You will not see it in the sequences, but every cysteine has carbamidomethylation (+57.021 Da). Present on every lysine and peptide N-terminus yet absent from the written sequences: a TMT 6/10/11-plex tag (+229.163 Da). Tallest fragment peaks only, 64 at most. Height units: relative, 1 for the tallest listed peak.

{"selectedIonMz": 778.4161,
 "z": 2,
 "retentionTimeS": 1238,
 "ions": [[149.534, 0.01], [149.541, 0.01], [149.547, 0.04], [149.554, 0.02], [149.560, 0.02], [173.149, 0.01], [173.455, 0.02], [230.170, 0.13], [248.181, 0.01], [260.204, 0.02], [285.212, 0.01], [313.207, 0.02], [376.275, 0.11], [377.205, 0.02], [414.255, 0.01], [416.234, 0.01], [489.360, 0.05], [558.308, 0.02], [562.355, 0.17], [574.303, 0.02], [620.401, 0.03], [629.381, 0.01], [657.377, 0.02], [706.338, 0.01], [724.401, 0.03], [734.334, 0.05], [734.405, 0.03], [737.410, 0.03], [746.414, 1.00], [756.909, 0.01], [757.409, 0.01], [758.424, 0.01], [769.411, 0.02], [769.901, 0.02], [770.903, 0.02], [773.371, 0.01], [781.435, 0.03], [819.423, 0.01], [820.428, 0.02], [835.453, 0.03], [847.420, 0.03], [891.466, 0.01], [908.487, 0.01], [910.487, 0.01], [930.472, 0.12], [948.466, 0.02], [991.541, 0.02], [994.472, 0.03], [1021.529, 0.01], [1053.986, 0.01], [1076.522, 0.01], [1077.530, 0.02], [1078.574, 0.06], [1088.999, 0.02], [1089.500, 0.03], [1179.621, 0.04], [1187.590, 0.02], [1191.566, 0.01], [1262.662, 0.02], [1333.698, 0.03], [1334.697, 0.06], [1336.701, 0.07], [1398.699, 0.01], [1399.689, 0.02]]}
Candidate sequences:
* M(+15.99)TSGVTGDWK, very high
Modifications: oxidation on M1; Molecular formula: C62[13C]8H112N14[15N]2O21S; Explained intensity: 66%; Bond coverage: 7 of 9; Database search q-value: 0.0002; Source protein: NADH-ubiquinone oxidoreductase 75 kDa subunit, mitochondrial (NDUFS1, P28331); Residues: 502-511; Taxon: Homo sapiens
Peaks accounted for: 230.170 (cleaved tag), 376.275 (y1), 377.205 (b1), 414.255 (b2-CH4SO), 558.308 (b4-CH4SO), 562.355 (y2), 657.377 (b5-CH4SO), 734.405 (y4), 746.414 (prec-CH4SO++), 758.424 (b6-CH4SO), 769.411 (prec-H2O++), 769.901 (prec-NH3++), 835.453 (y5), 930.472 (b8-CH4SO), 991.541 (y7), 994.472 (b8), 1078.574 (y8), 1179.621 (y9)

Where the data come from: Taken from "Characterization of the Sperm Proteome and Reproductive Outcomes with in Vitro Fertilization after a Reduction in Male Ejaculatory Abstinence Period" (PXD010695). Species of origin: Homo sapiens. Sample details: material: sperm from semen; clinical group: normal. The protein sample was treated with trypsin for digestion. Instrument and fragmentation method: Orbitrap Fusion, HCD.